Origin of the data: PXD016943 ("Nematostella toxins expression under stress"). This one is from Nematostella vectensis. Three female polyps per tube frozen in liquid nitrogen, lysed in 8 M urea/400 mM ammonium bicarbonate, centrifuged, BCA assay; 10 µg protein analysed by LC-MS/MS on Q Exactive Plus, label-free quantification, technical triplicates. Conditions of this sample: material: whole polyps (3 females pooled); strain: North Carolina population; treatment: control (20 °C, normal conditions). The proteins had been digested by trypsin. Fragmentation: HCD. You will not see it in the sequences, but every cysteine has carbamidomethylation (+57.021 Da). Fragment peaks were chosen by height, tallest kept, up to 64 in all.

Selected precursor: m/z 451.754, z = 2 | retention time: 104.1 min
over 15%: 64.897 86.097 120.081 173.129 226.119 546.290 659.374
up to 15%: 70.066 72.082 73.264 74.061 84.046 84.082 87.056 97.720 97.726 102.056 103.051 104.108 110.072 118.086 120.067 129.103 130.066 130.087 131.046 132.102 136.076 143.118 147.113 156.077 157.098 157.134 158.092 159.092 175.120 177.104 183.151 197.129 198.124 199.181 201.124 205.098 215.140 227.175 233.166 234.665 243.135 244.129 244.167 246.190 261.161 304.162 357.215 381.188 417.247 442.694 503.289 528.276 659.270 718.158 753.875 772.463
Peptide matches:
* (carb)-SLLEIER [0.90]
Chemical formula: C38H67N11O14; Calculated mass: 901.4869 Da; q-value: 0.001; Observed mass: 901.493 Da
Annotated peaks: 175.120 (y1) | 304.162 (y2) | 417.247 (y3) | 546.290 (y4) | 659.374 (y5) | 772.463 (y6) | 131.046 (b1) | 244.129 (b2) | 357.215 (b3) | 158.092 (y1-NH3) | 528.276 (y4-H2O) | 226.119 (b2-H2O) | 103.051 (a1) | 199.181 (LL-CO internal) | 215.140 (LE-CO internal) | 227.175 (LL internal) | 243.135 (LE internal) | 84.046 (imm(E-H2O)) | 86.097 (imm(L/I)) | 102.056 (imm(E))